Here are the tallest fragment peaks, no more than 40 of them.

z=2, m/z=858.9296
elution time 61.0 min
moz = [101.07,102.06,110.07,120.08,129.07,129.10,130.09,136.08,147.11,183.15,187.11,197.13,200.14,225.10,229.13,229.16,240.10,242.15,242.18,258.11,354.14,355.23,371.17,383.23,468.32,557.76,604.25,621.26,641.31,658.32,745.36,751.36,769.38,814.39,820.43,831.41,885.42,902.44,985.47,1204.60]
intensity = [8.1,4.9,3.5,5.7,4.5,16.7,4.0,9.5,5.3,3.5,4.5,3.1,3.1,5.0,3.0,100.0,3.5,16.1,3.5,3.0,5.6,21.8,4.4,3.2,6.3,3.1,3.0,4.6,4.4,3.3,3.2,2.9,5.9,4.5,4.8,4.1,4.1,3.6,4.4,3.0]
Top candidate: QNQYSPLATEEQVPL
Assignment confidence: 90%
Alternative assignments: none in contention
PTMs: none
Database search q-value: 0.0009
Protein's organism: Saccharomyces cerevisiae
Observed mass: 1715.845 Da
Peptide ends: one end was not made by the enzyme
Stretches of unproven order: Q1-Q3, Y4-S5, P6-L7, T9-V13, P14-L15
Annotation: 229.16 y2 | 371.17 b3 | 621.26 b5 | 831.41 b7 | 902.44 b8 | 225.10 b2-H2O | 354.14 b3-NH3 | 604.25 b5-NH3 | 814.39 b7-NH3 | 885.42 b8-NH3 | 985.47 b9-H2O | 101.07 a1 | 197.13 internal VP | 240.10 internal EQ-H2O | 258.11 internal EQ | 383.23 internal PLAT | 641.31 internal PLATEE | 102.06 imm. E | 136.08 imm. Y

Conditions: Source species: Saccharomyces cerevisiae. The sample: material: mitochondria; genotype: fmp40 deletion; method: Orbitrap Exploris 480, DDA positive mode. Protease for the digest: trypsin. Fragmentation mode: HCD.